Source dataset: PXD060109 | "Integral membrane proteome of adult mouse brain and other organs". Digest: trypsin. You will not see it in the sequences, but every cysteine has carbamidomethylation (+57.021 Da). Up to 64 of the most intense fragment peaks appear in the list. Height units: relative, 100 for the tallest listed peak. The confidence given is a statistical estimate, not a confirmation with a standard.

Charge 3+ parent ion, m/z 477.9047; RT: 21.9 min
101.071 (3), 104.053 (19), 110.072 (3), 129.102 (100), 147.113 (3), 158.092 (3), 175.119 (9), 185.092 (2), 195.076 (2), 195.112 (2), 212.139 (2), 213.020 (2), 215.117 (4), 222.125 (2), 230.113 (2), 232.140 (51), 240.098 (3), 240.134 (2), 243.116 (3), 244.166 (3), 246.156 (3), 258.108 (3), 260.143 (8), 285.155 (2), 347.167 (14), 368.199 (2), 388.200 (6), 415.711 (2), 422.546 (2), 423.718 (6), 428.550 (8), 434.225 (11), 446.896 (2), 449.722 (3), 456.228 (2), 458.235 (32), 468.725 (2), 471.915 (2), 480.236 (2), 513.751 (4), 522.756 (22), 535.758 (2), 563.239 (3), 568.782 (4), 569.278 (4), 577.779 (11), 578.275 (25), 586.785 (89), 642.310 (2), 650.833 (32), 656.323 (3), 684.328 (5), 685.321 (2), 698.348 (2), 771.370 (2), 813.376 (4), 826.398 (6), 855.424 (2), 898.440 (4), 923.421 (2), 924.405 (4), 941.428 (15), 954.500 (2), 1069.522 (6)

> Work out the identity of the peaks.
| m/z | ion |
|---|---|
| 586.785 | y10++ |
| 232.140 | y2+ |
| 458.235 | y8++ |
| 650.833 | y11++ |
| 578.275 | y10-NH3++ |
| 522.756 | y9++ |
| 104.053 | immonium M |
| 347.167 | y3+ |
| 434.225 | y11+++ |
| 577.779 | y10-H2O++ |
| 175.119 | y1+ |
| 260.143 | b2+ |
| 388.200 | b3+ |
| 684.328 | int(PVRTDD) |
| 513.751 | y9-H2O++ |
| 898.440 | y8-NH3+ |
| 240.098 | int(QE-H2O) |
| 258.108 | int(QE) |
| 158.092 | y1-NH3+ |
| 101.071 | immonium Q |
| 243.116 | b2-NH3+ |
| 563.239 | y5+ |
| 449.722 | y8-NH3++ |
| 230.113 | int(QE-CO) |

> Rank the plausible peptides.
MKQEPVRTDDGR (confidence 99%)